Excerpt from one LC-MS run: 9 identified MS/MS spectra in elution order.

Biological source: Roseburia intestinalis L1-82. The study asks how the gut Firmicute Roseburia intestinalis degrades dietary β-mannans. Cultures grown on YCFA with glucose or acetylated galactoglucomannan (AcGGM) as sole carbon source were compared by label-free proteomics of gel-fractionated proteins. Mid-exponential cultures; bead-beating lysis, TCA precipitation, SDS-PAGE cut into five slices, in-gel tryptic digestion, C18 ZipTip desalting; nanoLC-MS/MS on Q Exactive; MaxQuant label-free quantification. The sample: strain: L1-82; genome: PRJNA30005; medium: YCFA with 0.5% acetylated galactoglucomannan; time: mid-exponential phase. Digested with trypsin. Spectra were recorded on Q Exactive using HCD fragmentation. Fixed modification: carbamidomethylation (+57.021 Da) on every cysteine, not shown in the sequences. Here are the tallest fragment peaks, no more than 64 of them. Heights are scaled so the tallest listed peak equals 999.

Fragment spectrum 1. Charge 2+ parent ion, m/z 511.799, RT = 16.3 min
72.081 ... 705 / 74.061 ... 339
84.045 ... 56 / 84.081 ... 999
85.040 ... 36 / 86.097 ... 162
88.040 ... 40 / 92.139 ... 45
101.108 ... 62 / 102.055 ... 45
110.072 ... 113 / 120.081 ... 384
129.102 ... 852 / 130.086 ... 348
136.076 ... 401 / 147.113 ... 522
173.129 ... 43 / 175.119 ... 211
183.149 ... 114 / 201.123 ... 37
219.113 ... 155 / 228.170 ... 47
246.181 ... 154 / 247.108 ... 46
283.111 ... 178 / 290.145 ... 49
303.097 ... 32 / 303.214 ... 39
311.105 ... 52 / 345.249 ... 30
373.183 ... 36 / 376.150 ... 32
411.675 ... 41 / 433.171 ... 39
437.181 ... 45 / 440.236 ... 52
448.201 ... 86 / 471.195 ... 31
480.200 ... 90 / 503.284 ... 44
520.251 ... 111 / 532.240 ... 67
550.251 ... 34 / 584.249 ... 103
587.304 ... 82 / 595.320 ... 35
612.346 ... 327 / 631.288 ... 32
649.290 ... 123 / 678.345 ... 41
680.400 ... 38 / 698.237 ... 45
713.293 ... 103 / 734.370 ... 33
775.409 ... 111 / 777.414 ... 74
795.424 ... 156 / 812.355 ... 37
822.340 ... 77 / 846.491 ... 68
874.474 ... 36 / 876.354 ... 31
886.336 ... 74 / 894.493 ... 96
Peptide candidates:
#1 KVDSFTVVK [0.99]
Fragment ions: 72.081 -> imm. V | 74.061 -> imm. T | 84.081 -> imm. K-NH3 | 88.040 -> imm. D | 101.108 -> a1+ | 120.081 -> imm. F | 129.102 -> y1-H2O+ | 130.086 -> y1-NH3+ | 147.113 -> y1+ | 228.170 -> b2+ | 246.181 -> y2+ | 345.249 -> y3+ | 503.284 -> precursor-NH3++ | 678.345 -> b6+ | 680.400 -> y6+ | 777.414 -> b7+ | 795.424 -> y7+ | 894.493 -> y8+
Likely also present: M[Oxidation]YEFM[Oxidation]DR/2 at m/z 512.20, with 175.119 -> y1+ | 290.145 -> y2+ | 311.105 -> b2+ | 437.181 -> y3+ | 584.249 -> y4+ | 713.293 -> y5+ | 876.354 -> y6+

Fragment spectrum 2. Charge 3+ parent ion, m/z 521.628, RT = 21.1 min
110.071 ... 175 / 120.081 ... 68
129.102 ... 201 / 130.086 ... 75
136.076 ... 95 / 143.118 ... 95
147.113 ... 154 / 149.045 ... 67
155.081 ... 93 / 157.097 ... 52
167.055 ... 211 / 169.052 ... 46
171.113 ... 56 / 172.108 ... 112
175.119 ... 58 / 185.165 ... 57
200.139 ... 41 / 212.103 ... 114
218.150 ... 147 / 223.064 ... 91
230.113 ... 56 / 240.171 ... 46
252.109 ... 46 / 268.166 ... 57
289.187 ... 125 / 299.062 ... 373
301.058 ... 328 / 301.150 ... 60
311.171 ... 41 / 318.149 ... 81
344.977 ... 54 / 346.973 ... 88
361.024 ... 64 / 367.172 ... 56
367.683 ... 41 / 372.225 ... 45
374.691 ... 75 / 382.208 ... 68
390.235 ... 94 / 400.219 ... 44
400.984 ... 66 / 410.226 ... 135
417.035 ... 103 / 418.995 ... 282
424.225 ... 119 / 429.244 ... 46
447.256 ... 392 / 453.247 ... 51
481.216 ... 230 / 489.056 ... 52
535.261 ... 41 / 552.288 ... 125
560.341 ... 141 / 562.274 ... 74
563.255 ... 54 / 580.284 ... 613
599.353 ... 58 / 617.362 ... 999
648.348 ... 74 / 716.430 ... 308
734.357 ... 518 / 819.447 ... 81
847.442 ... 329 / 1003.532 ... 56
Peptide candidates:
#1 AGTHNVPGIVGIGTAAK [0.99]
Fragment ions: 110.071 -> imm. H | 129.102 -> y1-H2O+ | 130.086 -> y1-NH3+ | 143.118 -> internal GI-CO | 147.113 -> y1+ | 155.081 -> internal PG | 157.097 -> internal VG | 171.113 -> internal GI | 200.139 -> y2-H2O+ | 212.103 -> b3-H2O+ | 218.150 -> y2+ | 230.113 -> b3+ | 252.109 -> internal HN | 268.166 -> internal PGI | 289.187 -> y3+ | 301.150 -> internal GTAA | 311.171 -> internal NVP | 367.172 -> b4+ | 367.683 -> b8++ | 372.225 -> y4-H2O+ | 390.235 -> y4+ | 424.225 -> b9++ | 429.244 -> y5-H2O+ | 447.256 -> y5+ | 481.216 -> b5+ | 552.288 -> a6+ | 560.341 -> y6+ | 562.274 -> b6-H2O+ | 563.255 -> b6-NH3+ | 580.284 -> b6+ | 599.353 -> y7-H2O+ | 617.362 -> y7+ | 716.430 -> y8+ | 734.357 -> b8+ | 819.447 -> a9+ | 847.442 -> b9+ | 1003.532 -> b11+

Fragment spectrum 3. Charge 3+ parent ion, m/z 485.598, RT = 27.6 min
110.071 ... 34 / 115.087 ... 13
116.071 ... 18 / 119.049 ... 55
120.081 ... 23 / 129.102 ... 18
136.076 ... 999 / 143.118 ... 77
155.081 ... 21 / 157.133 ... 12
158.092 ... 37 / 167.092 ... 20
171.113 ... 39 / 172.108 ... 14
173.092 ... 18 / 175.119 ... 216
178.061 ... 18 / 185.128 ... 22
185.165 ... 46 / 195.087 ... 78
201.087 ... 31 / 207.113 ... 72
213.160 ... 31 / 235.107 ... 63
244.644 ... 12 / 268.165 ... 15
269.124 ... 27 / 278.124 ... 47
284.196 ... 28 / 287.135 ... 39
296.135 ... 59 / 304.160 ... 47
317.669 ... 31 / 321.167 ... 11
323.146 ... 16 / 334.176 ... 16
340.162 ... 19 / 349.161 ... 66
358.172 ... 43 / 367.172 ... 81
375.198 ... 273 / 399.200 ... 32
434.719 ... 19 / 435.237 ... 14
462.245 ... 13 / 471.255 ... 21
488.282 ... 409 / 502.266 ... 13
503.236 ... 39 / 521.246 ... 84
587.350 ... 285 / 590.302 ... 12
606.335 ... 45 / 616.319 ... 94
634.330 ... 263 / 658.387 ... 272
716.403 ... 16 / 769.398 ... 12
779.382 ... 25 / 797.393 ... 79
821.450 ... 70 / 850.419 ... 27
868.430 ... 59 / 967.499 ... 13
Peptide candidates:
#1 GHTAPGLYAVLAER [0.99]
Fragment ions: 110.071 -> imm. H | 136.076 -> imm. Y | 143.118 -> internal GL-CO | 155.081 -> internal PG | 157.133 -> internal LA-CO | 158.092 -> y1-NH3+ | 167.092 -> a2+ | 171.113 -> internal GL | 173.092 -> internal TA | 175.119 -> y1+ | 185.128 -> internal LA | 185.165 -> internal VL-CO | 195.087 -> b2+ | 201.087 -> internal AE | 207.113 -> internal YA-CO | 213.160 -> internal VL | 235.107 -> internal YA | 244.644 -> y4++ | 268.165 -> internal PGL | 278.124 -> b3-H2O+ | 284.196 -> internal AVL | 287.135 -> y2-NH3+ | 296.135 -> b3+ | 304.160 -> y2+ | 317.669 -> b7++ | 334.176 -> internal GLY | 349.161 -> b4-H2O+ | 358.172 -> y3-NH3+ | 367.172 -> b4+ | 375.198 -> y3+ | 399.200 -> b8++ | 434.719 -> b9++ | 471.255 -> y4-NH3+ | 488.282 -> y4+ | 502.266 -> internal PGLYA | 503.236 -> b6-H2O+ | 521.246 -> b6+ | 587.350 -> y5+ | 606.335 -> a7+ | 616.319 -> b7-H2O+ | 634.330 -> b7+ | 658.387 -> y6+ | 769.398 -> a8+ | 779.382 -> b8-H2O+ | 797.393 -> b8+ | 821.450 -> y7+ | 850.419 -> b9-H2O+ | 868.430 -> b9+ | 967.499 -> b10+

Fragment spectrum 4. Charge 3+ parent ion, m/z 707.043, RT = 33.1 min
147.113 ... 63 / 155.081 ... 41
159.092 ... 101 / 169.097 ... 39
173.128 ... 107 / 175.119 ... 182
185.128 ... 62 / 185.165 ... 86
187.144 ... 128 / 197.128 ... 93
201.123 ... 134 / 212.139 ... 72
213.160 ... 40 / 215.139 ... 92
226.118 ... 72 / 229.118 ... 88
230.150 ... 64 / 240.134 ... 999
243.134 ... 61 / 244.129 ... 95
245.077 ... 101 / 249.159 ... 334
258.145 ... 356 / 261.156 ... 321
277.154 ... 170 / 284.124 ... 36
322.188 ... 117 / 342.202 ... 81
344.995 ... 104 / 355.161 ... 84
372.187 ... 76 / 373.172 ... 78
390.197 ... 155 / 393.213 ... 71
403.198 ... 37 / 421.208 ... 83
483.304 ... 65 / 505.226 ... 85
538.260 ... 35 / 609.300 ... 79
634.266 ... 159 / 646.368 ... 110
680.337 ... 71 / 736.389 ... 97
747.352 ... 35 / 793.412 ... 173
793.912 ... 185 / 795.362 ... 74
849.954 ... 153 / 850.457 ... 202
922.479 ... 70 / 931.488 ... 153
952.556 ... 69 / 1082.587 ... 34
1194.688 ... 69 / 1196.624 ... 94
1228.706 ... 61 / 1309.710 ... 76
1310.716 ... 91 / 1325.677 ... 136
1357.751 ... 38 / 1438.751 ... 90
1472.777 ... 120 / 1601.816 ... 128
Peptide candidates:
#1 GSIYLNVRPGTLTIEDEKN [0.99]
Fragment ions: 155.081 -> internal PG | 173.128 -> internal SI-CO | 187.144 -> internal TL-CO | 197.128 -> internal TL-H2O | 201.123 -> internal SI | 215.139 -> internal TL | 230.150 -> a3+ | 240.134 -> b3-H2O+ | 243.134 -> internal IE | 244.129 -> y2-NH3+ | 245.077 -> internal ED | 249.159 -> internal IY-CO | 258.145 -> b3+ | 261.156 -> y2+ | 277.154 -> internal IY | 372.187 -> y3-H2O+ | 373.172 -> y3-NH3+ | 390.197 -> y3+ | 393.213 -> a4+ | 403.198 -> b4-H2O+ | 421.208 -> b4+ | 483.304 -> internal LNVR | 505.226 -> y4+ | 634.266 -> y5+ | 736.389 -> y13++ | 747.352 -> y6+ | 793.412 -> y14++ | 793.912 -> y14++ isotope | 849.954 -> y15++ | 850.457 -> y15++ isotope | 922.479 -> y16-H2O++ | 931.488 -> y16++

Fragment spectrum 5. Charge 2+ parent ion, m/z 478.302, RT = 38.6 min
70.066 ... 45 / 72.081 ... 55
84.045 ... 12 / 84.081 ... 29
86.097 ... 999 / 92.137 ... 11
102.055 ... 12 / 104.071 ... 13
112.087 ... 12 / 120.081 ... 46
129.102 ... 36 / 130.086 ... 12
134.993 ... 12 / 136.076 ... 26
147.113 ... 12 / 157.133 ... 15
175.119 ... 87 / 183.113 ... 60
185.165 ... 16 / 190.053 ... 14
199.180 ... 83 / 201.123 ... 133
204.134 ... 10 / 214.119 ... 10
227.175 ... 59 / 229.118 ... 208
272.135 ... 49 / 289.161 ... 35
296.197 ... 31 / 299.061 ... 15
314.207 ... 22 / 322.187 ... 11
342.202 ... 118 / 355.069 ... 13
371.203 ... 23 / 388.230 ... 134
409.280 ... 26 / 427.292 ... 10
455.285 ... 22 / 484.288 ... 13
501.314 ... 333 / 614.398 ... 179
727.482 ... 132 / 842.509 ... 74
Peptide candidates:
#1 LDLLLVNR [0.99]
Fragment ions: 72.081 -> imm. V | 86.097 -> imm. L/I | 112.087 -> imm. R-NH3 | 175.119 -> y1+ | 199.180 -> internal LL-CO | 201.123 -> a2+ | 214.119 -> internal VN | 227.175 -> internal LL | 229.118 -> b2+ | 272.135 -> y2-NH3+ | 289.161 -> y2+ | 314.207 -> a3+ | 342.202 -> b3+ | 371.203 -> y3-NH3+ | 388.230 -> y3+ | 427.292 -> a4+ | 455.285 -> b4+ | 484.288 -> y4-NH3+ | 501.314 -> y4+ | 614.398 -> y5+ | 727.482 -> y6+ | 842.509 -> y7+

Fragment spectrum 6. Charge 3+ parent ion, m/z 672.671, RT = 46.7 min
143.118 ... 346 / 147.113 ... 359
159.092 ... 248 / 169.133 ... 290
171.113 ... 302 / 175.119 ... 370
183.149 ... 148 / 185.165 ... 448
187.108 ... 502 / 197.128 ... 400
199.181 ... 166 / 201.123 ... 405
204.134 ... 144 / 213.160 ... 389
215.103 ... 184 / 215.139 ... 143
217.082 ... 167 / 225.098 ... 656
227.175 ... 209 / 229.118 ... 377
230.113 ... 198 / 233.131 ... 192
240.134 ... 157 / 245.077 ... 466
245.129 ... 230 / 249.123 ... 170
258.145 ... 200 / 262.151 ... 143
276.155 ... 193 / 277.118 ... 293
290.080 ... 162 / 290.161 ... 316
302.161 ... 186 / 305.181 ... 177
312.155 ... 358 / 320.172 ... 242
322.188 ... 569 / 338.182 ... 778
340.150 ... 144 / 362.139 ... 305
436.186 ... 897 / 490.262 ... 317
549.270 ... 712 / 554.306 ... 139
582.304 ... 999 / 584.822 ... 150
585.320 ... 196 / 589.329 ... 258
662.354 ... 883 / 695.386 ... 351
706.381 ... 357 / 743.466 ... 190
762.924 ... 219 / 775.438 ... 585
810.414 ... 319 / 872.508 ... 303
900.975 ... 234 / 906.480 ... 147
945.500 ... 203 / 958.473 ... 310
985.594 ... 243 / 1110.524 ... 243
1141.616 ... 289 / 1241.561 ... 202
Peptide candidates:
#1 HSIPFIDEGNMILLCEK [0.99]
Fragment ions: 147.113 -> y1+ | 225.098 -> b2+ | 258.145 -> y2-H2O+ | 276.155 -> y2+ | 320.172 -> b3-H2O+ | 338.182 -> b3+ | 436.186 -> y3+ | 549.270 -> y4+ | 554.306 -> a5+ | 582.304 -> b5+ | 662.354 -> y5+ | 695.386 -> b6+ | 775.438 -> y6+ | 810.414 -> b7+ | 906.480 -> y7+ | 1110.524 -> b10+ | 1241.561 -> b11+

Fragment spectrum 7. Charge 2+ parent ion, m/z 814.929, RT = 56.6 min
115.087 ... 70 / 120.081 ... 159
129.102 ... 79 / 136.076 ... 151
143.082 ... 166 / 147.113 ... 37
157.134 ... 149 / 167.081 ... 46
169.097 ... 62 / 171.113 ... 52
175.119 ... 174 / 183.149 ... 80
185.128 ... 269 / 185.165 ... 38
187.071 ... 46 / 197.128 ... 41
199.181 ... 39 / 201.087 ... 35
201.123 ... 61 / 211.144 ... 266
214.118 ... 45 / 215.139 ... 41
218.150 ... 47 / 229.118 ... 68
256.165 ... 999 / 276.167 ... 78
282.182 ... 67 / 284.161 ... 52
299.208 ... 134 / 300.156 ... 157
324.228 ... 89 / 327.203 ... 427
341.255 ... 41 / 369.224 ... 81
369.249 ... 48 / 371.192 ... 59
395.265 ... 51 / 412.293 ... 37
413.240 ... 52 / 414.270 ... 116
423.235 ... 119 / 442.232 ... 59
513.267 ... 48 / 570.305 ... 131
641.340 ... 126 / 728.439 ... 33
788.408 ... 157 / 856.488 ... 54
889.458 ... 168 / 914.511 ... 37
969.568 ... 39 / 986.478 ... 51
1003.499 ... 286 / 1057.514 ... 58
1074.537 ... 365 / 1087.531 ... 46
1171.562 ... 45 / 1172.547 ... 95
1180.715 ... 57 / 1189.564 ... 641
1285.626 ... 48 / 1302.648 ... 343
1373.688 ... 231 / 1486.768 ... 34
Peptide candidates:
#1 AALALDANTFAFFTR [0.99]
Fragment ions: 115.087 -> a2+ | 120.081 -> imm. F | 143.082 -> b2+ | 157.134 -> internal AL-CO | 175.119 -> y1+ | 185.128 -> internal AL | 187.071 -> internal DA | 201.123 -> internal LD-CO | 229.118 -> internal LD | 256.165 -> b3+ | 276.167 -> y2+ | 299.208 -> a4+ | 300.156 -> internal ALD | 327.203 -> b4+ | 369.249 -> internal ALAL | 371.192 -> internal ALDA | 413.240 -> internal LALD | 423.235 -> y3+ | 570.305 -> y4+ | 641.340 -> y5+ | 788.408 -> y6+ | 889.458 -> y7+ | 986.478 -> y8-NH3+ | 1003.499 -> y8+ | 1057.514 -> y9-NH3+ | 1074.537 -> y9+ | 1171.562 -> y10-H2O+ | 1172.547 -> y10-NH3+ | 1189.564 -> y10+ | 1285.626 -> y11-NH3+ | 1302.648 -> y11+ | 1373.688 -> y12+ | 1486.768 -> y13+

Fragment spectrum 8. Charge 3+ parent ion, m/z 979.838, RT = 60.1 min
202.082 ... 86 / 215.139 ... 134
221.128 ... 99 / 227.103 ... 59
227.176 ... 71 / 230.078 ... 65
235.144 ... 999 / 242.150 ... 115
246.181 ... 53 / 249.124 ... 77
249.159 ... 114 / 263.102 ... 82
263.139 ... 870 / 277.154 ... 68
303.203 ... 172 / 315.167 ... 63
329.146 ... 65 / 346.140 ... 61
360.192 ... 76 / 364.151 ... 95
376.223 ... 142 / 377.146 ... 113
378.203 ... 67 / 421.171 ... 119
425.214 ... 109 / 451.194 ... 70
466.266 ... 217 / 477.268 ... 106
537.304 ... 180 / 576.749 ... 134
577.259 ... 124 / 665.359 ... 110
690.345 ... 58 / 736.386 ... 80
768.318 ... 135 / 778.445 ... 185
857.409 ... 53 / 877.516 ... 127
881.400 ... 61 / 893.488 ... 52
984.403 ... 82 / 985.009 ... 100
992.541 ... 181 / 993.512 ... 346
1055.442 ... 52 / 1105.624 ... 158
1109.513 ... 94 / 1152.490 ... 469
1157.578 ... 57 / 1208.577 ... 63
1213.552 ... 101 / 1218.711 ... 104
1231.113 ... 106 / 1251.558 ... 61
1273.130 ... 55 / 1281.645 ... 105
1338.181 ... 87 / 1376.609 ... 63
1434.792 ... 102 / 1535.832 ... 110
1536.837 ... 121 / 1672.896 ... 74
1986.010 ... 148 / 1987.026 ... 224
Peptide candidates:
#1 VYLTFDNVPSEHTSEILDVLQAYGVK [0.99]
Fragment ions: 202.082 -> internal DN-CO | 215.139 -> internal LT | 221.128 -> internal TF-CO | 227.176 -> internal IL | 230.078 -> internal DN | 235.144 -> a2+ | 242.150 -> internal LQ | 246.181 -> y2+ | 249.124 -> internal TF | 249.159 -> internal YL-CO | 263.102 -> internal FD | 263.139 -> b2+ | 277.154 -> internal YL | 303.203 -> y3+ | 329.146 -> internal DNV | 346.140 -> internal TFD-H2O | 360.192 -> internal YLT-H2O | 364.151 -> internal TFD | 376.223 -> b3+ | 377.146 -> internal FDN | 378.203 -> internal YLT | 451.194 -> internal PSEH | 466.266 -> y4+ | 477.268 -> b4+ | 537.304 -> y5+ | 665.359 -> y6+ | 778.445 -> y7+ | 877.516 -> y8+ | 992.541 -> y9+ | 993.512 -> y18++ | 1105.624 -> y10+ | 1157.578 -> y21++ | 1218.711 -> y11+ | 1231.113 -> y22++ | 1273.130 -> y23-NH3++ | 1281.645 -> y23++ | 1338.181 -> y24++ | 1434.792 -> y13+ | 1535.832 -> y14+ | 1536.837 -> y14+ isotope | 1672.896 -> y15+ | 1986.010 -> y18+ | 1987.026 -> y18+ isotope

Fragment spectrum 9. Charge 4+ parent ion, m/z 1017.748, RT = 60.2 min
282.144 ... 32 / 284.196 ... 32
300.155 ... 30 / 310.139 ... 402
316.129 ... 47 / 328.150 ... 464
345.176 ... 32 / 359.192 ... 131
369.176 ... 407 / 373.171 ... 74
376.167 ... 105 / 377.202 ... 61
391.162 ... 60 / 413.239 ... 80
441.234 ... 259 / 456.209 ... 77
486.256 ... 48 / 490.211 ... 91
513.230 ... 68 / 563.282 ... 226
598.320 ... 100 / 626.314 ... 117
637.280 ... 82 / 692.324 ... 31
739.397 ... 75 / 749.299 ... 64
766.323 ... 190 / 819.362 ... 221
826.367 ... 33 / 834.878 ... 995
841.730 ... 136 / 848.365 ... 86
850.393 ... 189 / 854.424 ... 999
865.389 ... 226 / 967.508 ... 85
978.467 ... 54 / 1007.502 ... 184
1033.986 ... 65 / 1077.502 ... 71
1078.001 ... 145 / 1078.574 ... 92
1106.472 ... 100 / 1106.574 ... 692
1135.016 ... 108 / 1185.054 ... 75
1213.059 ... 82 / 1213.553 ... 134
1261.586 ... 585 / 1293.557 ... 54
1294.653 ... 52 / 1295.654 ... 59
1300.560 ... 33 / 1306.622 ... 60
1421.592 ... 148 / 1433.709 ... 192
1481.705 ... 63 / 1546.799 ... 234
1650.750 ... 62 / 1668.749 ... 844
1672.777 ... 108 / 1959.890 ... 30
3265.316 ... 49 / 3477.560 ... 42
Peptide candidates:
#1 KIPMFNFEVPTELPGVDSGILDPRDTYADASEWETK [0.90]
Fragment ions: 282.144 -> y4++ | 284.196 -> internal GIL | 310.139 -> internal PTE-H2O | 316.129 -> internal EW | 328.150 -> internal PTE | 359.192 -> y3-H2O+ | 369.176 -> internal PGVD | 373.171 -> internal DSGI | 376.167 -> internal PMF | 377.202 -> y3+ | 391.162 -> internal NFE | 441.234 -> internal PTEL | 456.209 -> internal PGVDS | 490.211 -> internal PMFN | 513.230 -> internal PGVDSG | 563.282 -> y4+ | 637.280 -> internal PMFNF | 692.324 -> y5+ | 766.323 -> internal PMFNFE | 826.367 -> y14-NH3++ | 834.878 -> y14++ | 850.393 -> y7+ | 1007.502 -> b8+ | 1033.986 -> y18++ | 1077.502 -> y19++ | 1078.001 -> y19++ isotope | 1078.574 -> a9+ | 1106.574 -> b9+ | 1135.016 -> y20++ | 1213.059 -> y22++ | 1213.553 -> y22++ isotope | 1261.586 -> y23++ | 1300.560 -> y11+ | 1433.709 -> b12+ | 1481.705 -> y27++ | 1546.799 -> b13+ | 1650.750 -> y14-H2O+ | 1668.749 -> y14+